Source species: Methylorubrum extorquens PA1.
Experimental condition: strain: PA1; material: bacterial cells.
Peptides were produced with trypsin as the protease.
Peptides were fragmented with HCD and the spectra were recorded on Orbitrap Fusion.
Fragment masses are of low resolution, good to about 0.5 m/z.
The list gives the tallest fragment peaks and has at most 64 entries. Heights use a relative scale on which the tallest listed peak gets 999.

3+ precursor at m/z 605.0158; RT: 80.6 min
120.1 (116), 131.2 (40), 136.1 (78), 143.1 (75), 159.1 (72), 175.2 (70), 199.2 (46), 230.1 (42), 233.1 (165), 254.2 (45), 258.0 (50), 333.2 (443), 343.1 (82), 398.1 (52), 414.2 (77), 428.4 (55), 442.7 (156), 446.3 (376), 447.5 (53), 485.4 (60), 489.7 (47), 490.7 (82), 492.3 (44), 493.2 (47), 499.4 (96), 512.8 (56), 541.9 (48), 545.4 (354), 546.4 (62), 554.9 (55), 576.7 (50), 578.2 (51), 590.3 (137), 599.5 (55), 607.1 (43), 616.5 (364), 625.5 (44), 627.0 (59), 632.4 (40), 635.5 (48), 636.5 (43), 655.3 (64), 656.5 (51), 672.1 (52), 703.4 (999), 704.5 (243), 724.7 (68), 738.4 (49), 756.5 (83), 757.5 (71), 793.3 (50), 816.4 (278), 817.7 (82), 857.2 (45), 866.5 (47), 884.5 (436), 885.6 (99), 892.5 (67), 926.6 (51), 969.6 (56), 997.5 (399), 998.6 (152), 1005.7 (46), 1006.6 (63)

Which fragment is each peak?
136.1 [imm Y], 175.2 [y1], 333.2 [y3], 414.2 [b8++], 428.4 [y4-H2O], 442.7 [b9++], 446.3 [y4], 492.3 [b5], 499.4 [b10++], 545.4 [y5], 546.4 [y5 isotope], 590.3 [b12-H2O++], 616.5 [y6], 703.4 [y7], 704.5 [y7 isotope], 738.4 [b7-H2O], 756.5 [b7], 816.4 [y8], 866.5 [b9-H2O], 884.5 [b9], 885.6 [b9 isotope], 997.5 [b10], 998.6 [b10 isotope]

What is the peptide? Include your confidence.
IAHGLYTAGLISAVLGTR, 99%

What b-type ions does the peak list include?
b5, b7, b8, b9 and b10.